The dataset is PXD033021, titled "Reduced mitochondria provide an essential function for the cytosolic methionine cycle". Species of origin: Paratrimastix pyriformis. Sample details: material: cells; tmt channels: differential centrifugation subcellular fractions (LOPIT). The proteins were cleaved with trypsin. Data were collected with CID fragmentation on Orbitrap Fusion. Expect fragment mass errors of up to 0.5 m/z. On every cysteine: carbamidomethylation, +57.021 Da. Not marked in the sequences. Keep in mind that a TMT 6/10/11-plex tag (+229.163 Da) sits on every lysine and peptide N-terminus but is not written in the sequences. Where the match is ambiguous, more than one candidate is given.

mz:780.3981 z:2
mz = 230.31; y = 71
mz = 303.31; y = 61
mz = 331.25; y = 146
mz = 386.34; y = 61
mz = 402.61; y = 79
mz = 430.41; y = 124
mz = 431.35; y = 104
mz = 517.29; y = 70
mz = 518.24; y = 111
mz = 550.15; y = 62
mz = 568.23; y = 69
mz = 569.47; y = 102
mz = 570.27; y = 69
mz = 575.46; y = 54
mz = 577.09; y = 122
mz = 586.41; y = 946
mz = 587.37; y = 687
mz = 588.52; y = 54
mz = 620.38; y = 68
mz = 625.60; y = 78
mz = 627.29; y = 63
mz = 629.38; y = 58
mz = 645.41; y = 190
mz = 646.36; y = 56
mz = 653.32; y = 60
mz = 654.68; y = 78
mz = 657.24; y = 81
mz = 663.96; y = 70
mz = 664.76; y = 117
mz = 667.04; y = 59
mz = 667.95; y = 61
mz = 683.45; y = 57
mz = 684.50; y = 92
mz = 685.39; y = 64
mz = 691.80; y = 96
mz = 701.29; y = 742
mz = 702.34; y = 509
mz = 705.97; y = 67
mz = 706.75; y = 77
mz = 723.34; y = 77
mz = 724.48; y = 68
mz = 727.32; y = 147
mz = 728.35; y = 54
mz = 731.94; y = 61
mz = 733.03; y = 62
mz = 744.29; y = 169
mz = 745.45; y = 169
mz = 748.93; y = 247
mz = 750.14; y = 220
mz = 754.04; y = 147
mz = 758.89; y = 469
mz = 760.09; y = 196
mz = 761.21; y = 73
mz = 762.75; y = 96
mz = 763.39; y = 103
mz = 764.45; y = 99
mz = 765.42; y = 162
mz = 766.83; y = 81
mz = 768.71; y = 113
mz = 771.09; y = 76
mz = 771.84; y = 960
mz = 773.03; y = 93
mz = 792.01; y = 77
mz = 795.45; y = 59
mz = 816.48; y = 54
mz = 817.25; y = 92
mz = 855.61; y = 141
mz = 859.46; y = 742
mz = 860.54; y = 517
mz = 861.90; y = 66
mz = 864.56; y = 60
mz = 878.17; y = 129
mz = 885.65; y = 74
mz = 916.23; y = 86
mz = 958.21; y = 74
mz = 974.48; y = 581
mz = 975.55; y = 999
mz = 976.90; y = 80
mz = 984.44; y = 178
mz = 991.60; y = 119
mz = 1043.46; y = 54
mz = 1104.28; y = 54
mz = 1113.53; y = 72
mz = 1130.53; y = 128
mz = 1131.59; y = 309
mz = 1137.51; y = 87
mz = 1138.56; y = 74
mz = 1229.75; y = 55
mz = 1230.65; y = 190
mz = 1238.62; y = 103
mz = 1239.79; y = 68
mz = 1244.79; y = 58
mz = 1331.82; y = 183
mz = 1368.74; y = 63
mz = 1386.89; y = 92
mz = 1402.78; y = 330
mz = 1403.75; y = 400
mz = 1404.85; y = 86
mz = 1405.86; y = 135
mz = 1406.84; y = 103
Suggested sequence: TVSQVDDYTFR
Chance of being right: 0.99
Calculated monoisotopic mass: 1558.7830 Da
Mass error: -0.9 ppm
Intensity explained: 39%
Bond coverage: 9 of 10
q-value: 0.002
Protein's organism: Paratrimastix pyriformis
Precursor neutral mass: 1558.782 Da
Residues whose order the peaks leave open: F10-R11
Explained peaks:
- 303.31: a1
- 331.25: b1
- 430.41: b2
- 517.29: b3
- 568.23: y4-H2O
- 586.41: y4
- 627.29: b4-H2O
- 645.41: b4
- 646.36: b4 M+1
- 701.29: y5
- 727.32: b5-NH3
- 728.35: b5-NH3 M+1
- 744.29: b5
- 771.84: p-H2O++
- 816.48: y6
- 859.46: b6
- 860.54: b6 M+1
- 974.48: b7
- 1043.46: y8
- 1113.53: y9-NH3
- 1130.53: y9
- 1137.51: b8
- 1138.56: b8 M+1
- 1238.62: b9
- 1239.79: b9 M+1
- 1368.74: b10-NH3